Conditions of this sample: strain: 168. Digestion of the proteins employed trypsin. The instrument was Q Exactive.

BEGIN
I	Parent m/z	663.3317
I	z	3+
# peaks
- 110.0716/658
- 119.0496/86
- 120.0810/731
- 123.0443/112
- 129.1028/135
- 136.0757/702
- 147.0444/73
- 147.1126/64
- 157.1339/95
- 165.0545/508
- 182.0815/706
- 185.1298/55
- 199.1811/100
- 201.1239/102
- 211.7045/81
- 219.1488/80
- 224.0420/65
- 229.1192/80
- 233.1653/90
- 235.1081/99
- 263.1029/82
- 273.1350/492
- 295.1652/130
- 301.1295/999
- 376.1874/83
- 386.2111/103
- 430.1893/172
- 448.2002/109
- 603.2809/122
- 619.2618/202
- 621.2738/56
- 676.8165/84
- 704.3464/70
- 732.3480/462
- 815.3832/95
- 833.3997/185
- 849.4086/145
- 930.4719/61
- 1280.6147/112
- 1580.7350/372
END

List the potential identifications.
HYFGNITKEDFLDLIY
Certainty: confident

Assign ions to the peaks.
110.0716 (imm H) | 120.0810 (imm F) | 136.0757 (imm Y) | 182.0815 (y(1)) | 201.1239 (int(LD-CO)) | 229.1192 (int(LD)) | 235.1081 (int(DF-CO)) | 263.1029 (int(DF)) | 273.1350 (a(2)) | 295.1652 (y(2)) | 301.1295 (b(2)) | 376.1874 (int(DFL)) | 430.1893 (b(3)-H2O) | 448.2002 (b(3)) | 603.2809 (b(10)++) | 619.2618 (b(5)) | 676.8165 (b(11)++) | 704.3464 (a(6)) | 732.3480 (b(6)) | 815.3832 (b(7)-H2O) | 833.3997 (b(7)) | 1580.7350 (b(13))